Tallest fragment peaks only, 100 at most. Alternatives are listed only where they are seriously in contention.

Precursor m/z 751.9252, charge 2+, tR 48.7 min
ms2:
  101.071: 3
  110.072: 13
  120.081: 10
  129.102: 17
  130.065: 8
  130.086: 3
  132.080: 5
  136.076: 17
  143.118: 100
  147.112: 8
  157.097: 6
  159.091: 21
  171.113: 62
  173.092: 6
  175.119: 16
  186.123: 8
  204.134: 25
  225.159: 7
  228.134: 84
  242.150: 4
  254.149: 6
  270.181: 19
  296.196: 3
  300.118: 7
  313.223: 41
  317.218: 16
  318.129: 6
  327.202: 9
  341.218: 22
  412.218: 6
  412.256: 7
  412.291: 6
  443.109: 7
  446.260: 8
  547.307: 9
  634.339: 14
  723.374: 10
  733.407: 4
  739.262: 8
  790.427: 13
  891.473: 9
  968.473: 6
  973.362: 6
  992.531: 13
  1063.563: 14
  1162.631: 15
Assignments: y1-H2O = 129.10, y1-NH3 = 130.09, a2 = 143.12, y1 = 147.11, int VG = 157.10, b2 = 171.11, int AT = 173.09, y2-H2O = 186.12, y2 = 204.13, b3 = 228.13, int VGI = 270.18, int STE-H2O = 300.12, a4 = 313.22, y3 = 317.22, int STE = 318.13, b4 = 341.22, y4 = 446.26, y5 = 547.31, y6 = 634.34, y7 = 733.41, y8 = 790.43, y9 = 891.47, y10 = 992.53, y11 = 1063.56, y12 = 1162.63
Rank 1: AVGIVATTGVSTEIGK
Conf.: 0.99
Modified residues: none
Molecular formula: C65H115N17O23
Precursor mass error: +0.4 ppm
Bonds covered: 14 of 15
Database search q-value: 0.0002
From protein: Sarcoplasmic/endoplasmic reticulum calcium ATPase 1 (Atp2a1, Q8R429)
Position in protein: 219-234
Protein's organism: Mus musculus
Order not fixed by the main ion series: A1-V2

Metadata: The origin of the sample is Mus musculus. Proteolysis was carried out with trypsin. Instrument | Q Exactive.